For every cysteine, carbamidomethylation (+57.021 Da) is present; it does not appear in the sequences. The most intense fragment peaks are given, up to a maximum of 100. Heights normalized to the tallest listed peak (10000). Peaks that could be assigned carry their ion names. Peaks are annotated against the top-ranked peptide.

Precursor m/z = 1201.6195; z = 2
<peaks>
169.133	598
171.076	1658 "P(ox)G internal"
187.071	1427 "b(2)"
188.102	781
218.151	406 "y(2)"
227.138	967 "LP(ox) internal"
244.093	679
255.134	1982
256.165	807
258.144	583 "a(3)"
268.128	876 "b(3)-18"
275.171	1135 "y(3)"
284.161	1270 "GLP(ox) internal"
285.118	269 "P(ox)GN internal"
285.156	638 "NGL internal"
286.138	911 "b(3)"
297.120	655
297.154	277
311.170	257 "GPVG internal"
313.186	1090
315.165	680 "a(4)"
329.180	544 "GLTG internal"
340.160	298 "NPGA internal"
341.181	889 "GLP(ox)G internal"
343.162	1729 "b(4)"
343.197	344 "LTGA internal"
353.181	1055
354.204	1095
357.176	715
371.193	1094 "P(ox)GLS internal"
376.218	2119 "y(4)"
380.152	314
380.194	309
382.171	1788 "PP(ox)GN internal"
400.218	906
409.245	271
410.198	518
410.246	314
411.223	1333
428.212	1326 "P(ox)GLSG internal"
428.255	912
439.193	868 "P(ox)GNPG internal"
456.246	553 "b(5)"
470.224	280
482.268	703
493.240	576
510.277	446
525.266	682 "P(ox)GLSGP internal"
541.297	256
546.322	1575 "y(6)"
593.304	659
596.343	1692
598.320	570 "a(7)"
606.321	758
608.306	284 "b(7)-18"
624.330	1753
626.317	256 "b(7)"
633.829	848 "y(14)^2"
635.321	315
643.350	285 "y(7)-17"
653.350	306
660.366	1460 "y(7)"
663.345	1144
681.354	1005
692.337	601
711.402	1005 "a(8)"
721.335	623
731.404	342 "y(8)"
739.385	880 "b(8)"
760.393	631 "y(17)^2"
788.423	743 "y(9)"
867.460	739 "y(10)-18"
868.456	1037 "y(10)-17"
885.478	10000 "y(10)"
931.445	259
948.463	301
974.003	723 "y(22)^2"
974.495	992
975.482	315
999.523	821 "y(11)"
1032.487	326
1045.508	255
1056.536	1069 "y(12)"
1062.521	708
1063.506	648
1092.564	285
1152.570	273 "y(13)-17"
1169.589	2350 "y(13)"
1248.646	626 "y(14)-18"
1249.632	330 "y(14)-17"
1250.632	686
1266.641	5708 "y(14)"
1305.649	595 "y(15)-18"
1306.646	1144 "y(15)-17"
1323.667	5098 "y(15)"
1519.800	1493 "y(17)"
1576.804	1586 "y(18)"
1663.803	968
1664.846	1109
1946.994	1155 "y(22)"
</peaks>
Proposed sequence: GEVGLP(ox)GLSGPVGPP(ox)GNPGANGLTGAK (moderate, 75%)
Neutral mass: 2401.224 Da

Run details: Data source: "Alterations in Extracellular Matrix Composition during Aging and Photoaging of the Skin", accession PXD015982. Source organism: Homo sapiens. Recorded for this sample: material: skin, inner arm (sun-protected); extract: insoluble ECM fraction (CNBr digest). Proteins were proteolysed with trypsin. Instrument: LTQ Orbitrap Velos; fragmentation: HCD.